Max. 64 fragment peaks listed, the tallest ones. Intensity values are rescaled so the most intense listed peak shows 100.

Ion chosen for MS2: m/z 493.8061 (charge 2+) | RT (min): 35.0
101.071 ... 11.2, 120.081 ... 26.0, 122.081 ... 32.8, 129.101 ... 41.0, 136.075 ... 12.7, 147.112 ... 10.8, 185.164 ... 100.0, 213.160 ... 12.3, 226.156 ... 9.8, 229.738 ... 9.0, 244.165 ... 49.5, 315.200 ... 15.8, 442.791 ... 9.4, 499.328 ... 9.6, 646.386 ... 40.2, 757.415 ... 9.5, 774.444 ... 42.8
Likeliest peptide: VLQFAIAPK
Estimated probability: 99%
Molecular formula: C48H79N11O11
Theoretical neutral mass: 985.5961 Da
Error: +1.6 ppm
Backbone bonds with an ion: 6 of 8
Organism: Vibrio cholerae
Measured neutral mass: 985.598 Da
Order taken from the database: V1-L2, A5-I6
Peak identities: 147.11 y1 +K, 244.17 y2 +P, 315.20 y3 +A, 499.33 y5 +AI, 646.39 y6 +F, 774.44 y7 +Q, 213.16 b2 +VL, 129.10 y1-H2O, 226.16 y2-H2O, 757.42 y7-NH3, 185.16 a2, 101.07 imm. Q, 120.08 imm. F

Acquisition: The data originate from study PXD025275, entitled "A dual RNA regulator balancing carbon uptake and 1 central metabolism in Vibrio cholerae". Sample origin: Vibrio cholerae O1 biovar El Tor str. N16961. Protease for the digest: trypsin. Fragmentation by HCD; spectra measured on Q Exactive Plus.